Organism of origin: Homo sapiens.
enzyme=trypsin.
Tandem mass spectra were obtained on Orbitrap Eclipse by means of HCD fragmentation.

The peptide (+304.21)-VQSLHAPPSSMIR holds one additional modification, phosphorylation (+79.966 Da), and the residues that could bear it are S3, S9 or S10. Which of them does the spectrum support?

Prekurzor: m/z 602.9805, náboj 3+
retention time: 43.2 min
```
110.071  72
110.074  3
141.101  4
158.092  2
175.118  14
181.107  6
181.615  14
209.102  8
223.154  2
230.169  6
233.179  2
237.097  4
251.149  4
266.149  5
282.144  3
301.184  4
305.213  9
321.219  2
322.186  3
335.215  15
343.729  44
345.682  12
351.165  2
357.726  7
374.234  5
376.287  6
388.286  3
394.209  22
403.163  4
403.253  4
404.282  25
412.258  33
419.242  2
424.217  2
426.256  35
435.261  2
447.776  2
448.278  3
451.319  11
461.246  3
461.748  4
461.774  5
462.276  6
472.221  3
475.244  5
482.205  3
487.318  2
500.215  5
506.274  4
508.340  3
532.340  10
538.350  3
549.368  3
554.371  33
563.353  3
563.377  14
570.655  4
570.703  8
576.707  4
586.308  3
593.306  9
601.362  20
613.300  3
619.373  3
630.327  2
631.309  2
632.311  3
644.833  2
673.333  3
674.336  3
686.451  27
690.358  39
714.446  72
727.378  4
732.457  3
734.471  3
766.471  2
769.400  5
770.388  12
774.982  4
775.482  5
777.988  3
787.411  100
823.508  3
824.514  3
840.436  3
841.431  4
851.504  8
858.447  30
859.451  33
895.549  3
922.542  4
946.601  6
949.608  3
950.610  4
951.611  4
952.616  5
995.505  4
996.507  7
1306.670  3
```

The site is S3, and the peptide is written (+304.21)-VQS(+79.97)LHAPPSSMIR. Putting the modification on S3 matches y6 at 690.358, y7 at 787.411 and y8 at 858.447; putting it on S9 does not. S3 fits y6 at 690.358, y7 at 787.411 and y8 at 858.447; the alternative, S10, fails to.

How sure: almost certain
Interpreted peaks: 787.411 [y7] | 110.071 [immonium H] | 714.446 [b4-H3PO4] | 690.358 [y6] | 426.256 [b5-H3PO4(2+)] | 858.447 [y8] | 404.282 [b1] | 394.209 [y7(2+)] | 601.362 [b3-H3PO4] | 175.118 [y1] | 770.388 [y7-NH3] | 345.682 [y6(2+)] | 532.340 [b2] | 305.213 [whole tag] | 593.306 [y5] | 851.504 [b5-H3PO4] | 209.102 [internal-HA] | 376.287 [a1] | 181.107 [internal-HA-CO] | 462.276 [b6-H3PO4(2+) M+1] | 769.400 [y7-H2O] | 500.215 [internal-PPSSM] | 475.244 [b5(2+)] | 461.774 [b6-H3PO4(2+)] | 266.149 [internal-APP] | 922.542 [b6-H3PO4] | 506.274 [y4] | 251.149 [internal-LH] | 995.505 [y9] | 403.163 [internal-PSSM] | 613.300 [internal-PPSSMI] | 673.333 [y6-NH3] | 282.144 [internal-PPS] | 840.436 [y8-H2O] | 322.186 [internal-LHA] | 223.154 [internal-LH-CO] | 419.242 [y3] | 158.092 [y1-NH3]